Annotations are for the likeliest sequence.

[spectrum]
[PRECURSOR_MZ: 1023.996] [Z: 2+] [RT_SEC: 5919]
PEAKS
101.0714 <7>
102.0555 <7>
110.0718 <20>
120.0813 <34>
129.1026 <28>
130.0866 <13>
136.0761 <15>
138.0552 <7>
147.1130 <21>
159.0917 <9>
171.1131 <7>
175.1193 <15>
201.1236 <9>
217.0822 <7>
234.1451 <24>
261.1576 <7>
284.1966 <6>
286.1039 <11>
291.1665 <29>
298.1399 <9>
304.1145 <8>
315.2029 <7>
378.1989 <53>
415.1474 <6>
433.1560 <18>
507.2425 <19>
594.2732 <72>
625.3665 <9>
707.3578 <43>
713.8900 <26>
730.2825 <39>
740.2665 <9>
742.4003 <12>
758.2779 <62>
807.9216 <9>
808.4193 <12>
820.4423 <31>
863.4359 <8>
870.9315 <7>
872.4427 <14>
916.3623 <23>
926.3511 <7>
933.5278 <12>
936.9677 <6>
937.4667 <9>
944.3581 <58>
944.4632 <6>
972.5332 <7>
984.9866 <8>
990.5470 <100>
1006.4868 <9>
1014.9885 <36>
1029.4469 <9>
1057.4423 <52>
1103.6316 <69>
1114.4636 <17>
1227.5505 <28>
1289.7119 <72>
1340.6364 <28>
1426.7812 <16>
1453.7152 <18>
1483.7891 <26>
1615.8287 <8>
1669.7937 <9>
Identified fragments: immonium E at 102.06, immonium H at 110.07, y1-H2O at 129.10, y1-NH3 at 130.09, y1 at 147.11, immonium W at 159.09, int. LG at 171.11, int. LS at 201.12, int. SE at 217.08, y2 at 234.15, int. LGL at 284.20, b3-H2O at 286.10, y3 at 291.17, b3 at 304.11, y4 at 378.20, b4-H2O at 415.15, b4 at 433.16, y5 at 507.24, y6 at 594.27, y7 at 707.36, y13++ at 713.89, a7 at 730.28, b7-H2O at 740.27, y14++ at 742.40, b7 at 758.28, y15++ at 807.92, y15++ isotope at 808.42, y8 at 820.44, y16-H2O++ at 863.44, y16++ at 872.44, a8 at 916.36, b8-H2O at 926.35, y9 at 933.53, y17++ at 936.97, y17++ isotope at 937.47, b8 at 944.36, y10-H2O at 972.53, y10 at 990.55, precursor-H2O++ at 1014.99, a9 at 1029.45, b9 at 1057.44, y11 at 1103.63, b10 at 1114.46, b11 at 1227.55, y12 at 1289.71, b12 at 1340.64, y13 at 1426.78, b13 at 1453.72, y14 at 1483.79, b15 at 1669.79
Peptide: SSEEMGHWLGLLLSESGSK (confident, 99%)
PTMs: none
Chemical formula: C88H139N23O31S
Calculated monoisotopic mass: 2045.9728 Da
Bond coverage: 17 of 18
Species: Homo sapiens
Precursor neutral mass: 2045.977 Da

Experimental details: The sample originates from Homo sapiens. Sample conditions: material: kidney tissue; method: LC-MS/MS, Q Exactive HF. Digest: trypsin. Fragmentation mode: HCD.